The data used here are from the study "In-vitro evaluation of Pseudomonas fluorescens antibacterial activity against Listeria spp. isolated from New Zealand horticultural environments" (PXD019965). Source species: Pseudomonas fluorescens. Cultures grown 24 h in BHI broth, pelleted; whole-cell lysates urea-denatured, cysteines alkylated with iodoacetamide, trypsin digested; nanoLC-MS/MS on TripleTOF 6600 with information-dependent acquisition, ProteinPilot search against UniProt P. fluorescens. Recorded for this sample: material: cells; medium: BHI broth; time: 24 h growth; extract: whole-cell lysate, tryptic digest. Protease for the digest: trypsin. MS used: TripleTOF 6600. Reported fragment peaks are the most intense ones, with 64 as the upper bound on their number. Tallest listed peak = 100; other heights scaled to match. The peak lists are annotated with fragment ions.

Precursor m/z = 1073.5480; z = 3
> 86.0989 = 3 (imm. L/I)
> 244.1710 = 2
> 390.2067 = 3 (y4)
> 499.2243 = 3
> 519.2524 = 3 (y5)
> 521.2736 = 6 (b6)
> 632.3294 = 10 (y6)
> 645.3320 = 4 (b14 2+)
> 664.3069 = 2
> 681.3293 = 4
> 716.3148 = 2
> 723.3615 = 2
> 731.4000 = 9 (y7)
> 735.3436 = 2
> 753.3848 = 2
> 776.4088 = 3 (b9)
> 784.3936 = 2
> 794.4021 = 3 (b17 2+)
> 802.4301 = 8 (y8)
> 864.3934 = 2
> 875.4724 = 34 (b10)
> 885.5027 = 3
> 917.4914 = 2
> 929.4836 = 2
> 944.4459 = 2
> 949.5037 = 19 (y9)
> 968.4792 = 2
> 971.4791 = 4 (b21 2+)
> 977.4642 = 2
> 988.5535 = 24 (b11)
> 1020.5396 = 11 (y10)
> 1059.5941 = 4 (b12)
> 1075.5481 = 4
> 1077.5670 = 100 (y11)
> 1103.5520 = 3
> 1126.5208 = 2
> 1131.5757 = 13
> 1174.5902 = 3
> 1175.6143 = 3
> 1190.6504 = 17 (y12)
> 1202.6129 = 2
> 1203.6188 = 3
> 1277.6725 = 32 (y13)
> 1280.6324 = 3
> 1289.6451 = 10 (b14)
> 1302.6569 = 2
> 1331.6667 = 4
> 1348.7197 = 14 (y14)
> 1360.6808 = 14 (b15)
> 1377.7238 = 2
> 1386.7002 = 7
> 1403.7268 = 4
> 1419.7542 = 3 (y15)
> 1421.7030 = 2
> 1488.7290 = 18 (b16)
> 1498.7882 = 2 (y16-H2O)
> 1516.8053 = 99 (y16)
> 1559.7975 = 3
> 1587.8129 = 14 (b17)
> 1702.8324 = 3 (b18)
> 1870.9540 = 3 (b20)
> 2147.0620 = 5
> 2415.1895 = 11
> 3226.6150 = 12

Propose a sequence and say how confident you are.
AAAGIHPSAVIADDAQVDPAASIGAFAVIESGAR
Est. probability: 99%

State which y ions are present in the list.
y4, y5, y6, y7, y8, y9, y10, y11, y12, y13, y14, y15 and y16.

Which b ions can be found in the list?
b6, b9, b10, b11, b12, b14, b15, b16, b17, b18, b20 and b21.

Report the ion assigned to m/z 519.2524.
Ion: y5. m/z: 519.2524. Corresponds to the last 5 residues (ESGAR), charge 1+.